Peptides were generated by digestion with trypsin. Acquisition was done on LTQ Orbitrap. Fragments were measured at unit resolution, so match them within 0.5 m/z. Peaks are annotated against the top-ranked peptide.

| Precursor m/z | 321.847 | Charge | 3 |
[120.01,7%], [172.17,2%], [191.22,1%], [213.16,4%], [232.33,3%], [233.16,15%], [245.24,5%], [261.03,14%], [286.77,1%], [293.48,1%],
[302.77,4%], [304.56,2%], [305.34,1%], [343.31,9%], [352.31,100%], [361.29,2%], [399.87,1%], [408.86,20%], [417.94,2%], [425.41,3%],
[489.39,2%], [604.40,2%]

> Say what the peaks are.
232.33 -> y2, 361.29 -> y3, 489.39 -> y4, 245.24 -> y4^2+, 604.40 -> y5, 352.31 -> y6^2+, 408.86 -> y7^2+, 233.16 -> a2, 343.31 -> y3-H2O or y6-H2O^2+

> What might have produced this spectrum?
1. FLVDKEGR | 99%